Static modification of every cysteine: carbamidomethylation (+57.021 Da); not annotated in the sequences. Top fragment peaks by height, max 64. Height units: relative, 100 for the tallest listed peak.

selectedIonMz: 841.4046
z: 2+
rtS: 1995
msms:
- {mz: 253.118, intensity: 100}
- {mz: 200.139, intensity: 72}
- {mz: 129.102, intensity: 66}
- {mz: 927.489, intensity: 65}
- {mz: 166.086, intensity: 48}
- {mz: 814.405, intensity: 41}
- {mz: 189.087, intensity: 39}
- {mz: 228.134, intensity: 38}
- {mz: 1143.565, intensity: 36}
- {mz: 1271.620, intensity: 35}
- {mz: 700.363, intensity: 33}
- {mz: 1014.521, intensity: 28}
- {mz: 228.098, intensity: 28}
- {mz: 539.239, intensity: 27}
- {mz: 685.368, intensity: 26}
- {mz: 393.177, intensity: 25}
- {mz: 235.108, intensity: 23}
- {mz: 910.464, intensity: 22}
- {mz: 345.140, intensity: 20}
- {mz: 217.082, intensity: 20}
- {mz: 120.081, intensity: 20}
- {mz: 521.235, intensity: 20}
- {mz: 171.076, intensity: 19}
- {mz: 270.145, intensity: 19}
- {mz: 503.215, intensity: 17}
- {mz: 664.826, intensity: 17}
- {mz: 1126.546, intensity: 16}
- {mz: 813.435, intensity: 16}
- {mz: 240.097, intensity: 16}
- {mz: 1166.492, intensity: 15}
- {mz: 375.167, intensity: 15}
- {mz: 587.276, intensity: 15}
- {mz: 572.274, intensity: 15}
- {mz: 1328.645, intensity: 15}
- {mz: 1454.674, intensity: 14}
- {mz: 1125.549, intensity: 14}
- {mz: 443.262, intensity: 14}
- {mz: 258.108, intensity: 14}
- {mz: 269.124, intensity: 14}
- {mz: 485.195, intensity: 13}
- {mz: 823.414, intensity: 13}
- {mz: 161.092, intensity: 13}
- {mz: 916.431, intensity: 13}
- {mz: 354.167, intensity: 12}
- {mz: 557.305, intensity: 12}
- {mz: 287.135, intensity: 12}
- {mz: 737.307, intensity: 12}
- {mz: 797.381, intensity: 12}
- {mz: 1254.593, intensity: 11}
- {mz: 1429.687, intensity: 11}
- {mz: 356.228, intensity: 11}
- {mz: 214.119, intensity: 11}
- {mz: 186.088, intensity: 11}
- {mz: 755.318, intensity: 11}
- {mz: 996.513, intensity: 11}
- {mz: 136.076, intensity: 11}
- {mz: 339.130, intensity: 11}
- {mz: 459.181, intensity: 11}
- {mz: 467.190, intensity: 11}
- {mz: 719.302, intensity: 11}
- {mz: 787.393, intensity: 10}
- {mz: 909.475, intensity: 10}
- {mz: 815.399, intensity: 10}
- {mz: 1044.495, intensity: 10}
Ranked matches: {"NLKSNQELSEQGTSF": 0.99}
Share of listed intensity explained: 72%
Neutral mass: 1680.795 Da
Order taken from the database: N1-L2
Fragment ions: imm F at 120.081; int. TS-28 at 161.092; y1 at 166.086; int. TS-18 at 171.076; int. QG at 186.088; int. TS at 189.087; a2 at 200.139; int. SE at 217.082; b2 at 228.134; y2-18 at 235.108; int. QE-18 at 240.097; y2 at 253.118; int. QE at 258.108; int. QGT-18 at 269.124; int. QGT at 287.135; int. SEQ at 345.140; y3 at 354.167; b3 at 356.228; y4-18 at 393.177; b4 at 443.262; int. SNQE at 459.181; y5-18 at 521.235; b5 at 557.305; b12(2+) at 664.826; b6 at 685.368; y7-18 at 737.307; y7 at 755.318; b7-17 at 797.381; b7 at 814.405; b8-18 at 909.475; b8-17 at 910.464; b8 at 927.489; b9-18 at 996.513; b9 at 1014.521; b10-18 at 1125.549; b10-17 at 1126.546; b10 at 1143.565; b11-17 at 1254.593; b11 at 1271.620; b12 at 1328.645; b13 at 1429.687; y13 at 1454.674

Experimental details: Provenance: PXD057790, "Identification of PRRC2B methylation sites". The biological material was derived from Homo sapiens. The study asks whether arginines in the RG-rich regions of the human RNA-binding protein PRRC2B are methylated. HA-tagged PRRC2B was immunoprecipitated from transfected HEK 293T cells, digested with chymotrypsin and analysed by LC-MS/MS to map methylated arginines. Conditions of this sample: strain: HEK 293T; extract: chymotrypsin digest. Protease: chymotrypsin. Acquired on Q Exactive with HCD.